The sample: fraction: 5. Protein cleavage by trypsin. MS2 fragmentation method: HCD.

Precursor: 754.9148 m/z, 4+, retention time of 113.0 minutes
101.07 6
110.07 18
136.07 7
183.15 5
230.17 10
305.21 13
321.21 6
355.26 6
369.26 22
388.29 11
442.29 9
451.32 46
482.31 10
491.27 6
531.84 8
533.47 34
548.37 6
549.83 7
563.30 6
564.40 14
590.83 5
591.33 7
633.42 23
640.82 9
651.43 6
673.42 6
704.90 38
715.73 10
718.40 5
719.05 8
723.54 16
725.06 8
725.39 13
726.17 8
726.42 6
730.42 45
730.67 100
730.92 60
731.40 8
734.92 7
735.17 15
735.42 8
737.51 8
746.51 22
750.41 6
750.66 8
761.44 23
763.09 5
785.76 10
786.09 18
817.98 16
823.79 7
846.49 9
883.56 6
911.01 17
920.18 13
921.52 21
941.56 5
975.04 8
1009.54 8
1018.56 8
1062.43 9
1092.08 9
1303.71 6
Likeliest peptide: (tmtpro)-K(tmtpro)PEVSGSDILGEAGSHIS(ph)LK(tmtpro), probability 99%
Theoretical neutral mass: 3015.6464 Da
Precursor mass error: -5.4 ppm
Matched intensity: 65%
Precursor neutral mass: 3015.630 Da
Order not shown by the fragments: P2-E3, S5-D8
Ion assignments:
110.07,imm(H)
305.21,intact tag
369.26,b1^2
442.29,y5-H3PO4^2
451.32,y1
482.31,b3^2
491.27,y5^2
531.84,b4^2
549.83,y8-H3PO4^2
563.30,y7^2
564.40,y2
633.42,y3-H3PO4
704.90,b8^2
725.06,b16^3
725.39,b16^3 iso1
730.42,p-H3PO4^4
730.67,p-H3PO4^4 iso1
730.92,p-H3PO4^4 iso2
731.40,y3
737.51,b1
746.51,y4-H3PO4
750.41,p-H2O^4
750.66,p-NH3^4
761.44,b9^2
817.98,b10^2
846.49,b11^2
883.56,y5-H3PO4
911.01,b12^2
975.04,b14^2
1009.54,b15-H2O^2
1018.56,b15^2